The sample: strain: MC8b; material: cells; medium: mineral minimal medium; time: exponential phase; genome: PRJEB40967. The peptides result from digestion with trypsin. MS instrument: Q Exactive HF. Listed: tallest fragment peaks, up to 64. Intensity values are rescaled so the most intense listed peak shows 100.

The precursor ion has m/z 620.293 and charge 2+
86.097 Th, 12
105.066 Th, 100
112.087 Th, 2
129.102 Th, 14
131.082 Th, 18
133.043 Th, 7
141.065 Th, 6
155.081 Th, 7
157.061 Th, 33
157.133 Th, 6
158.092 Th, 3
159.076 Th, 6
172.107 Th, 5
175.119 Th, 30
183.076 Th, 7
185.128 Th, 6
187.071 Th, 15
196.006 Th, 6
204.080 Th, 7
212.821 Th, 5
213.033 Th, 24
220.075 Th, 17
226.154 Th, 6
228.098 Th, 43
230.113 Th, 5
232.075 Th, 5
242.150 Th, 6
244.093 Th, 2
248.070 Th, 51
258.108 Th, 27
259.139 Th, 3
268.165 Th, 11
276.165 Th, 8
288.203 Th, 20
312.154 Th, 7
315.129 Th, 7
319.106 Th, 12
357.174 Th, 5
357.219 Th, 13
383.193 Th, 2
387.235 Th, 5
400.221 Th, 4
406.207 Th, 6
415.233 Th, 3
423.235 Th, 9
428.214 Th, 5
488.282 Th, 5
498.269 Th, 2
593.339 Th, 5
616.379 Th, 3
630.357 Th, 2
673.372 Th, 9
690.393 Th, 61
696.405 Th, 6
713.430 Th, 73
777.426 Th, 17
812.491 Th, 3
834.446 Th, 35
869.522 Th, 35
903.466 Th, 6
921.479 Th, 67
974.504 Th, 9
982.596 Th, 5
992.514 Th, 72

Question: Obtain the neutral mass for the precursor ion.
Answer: 1238.571 Da, found by subtracting 1.00728 from the m/z and multiplying the difference by 2.

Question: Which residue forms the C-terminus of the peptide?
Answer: R (arginine).

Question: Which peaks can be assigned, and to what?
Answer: 992.51 y10, 921.48 y9, 690.39 y6, 248.07 b2, 834.45 y8, 175.12 y1, 131.08 int(AS-28), 220.08 a2, 777.43 y7, 86.10 immonium L/I, 319.11 b3, 268.17 int(PGL), 423.24 y3, 673.37 y6-17, 974.50 y10-18, 276.17 y2, 155.08 int(PG), 204.08 int(C(cam)A-28), 133.04 immonium C(cam), 159.08 int(AS), 406.21 y3-17, 903.47 y9-18, 141.07 int(AS-18), 593.34 y5, 232.08 int(C(cam)A), 415.23 int(PGLF), 158.09 y1-17, 259.14 y2-17, 112.09 immonium R-17

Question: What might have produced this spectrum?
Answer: SC(cam)ASGSPGLFTR, 0.99

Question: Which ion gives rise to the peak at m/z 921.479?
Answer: m/z 921.479 is due to y9, that is, the last 9 residues (SGSPGLFTR), charge 1+.

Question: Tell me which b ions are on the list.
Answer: b2 and b3.

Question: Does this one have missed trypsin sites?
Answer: No missed sites.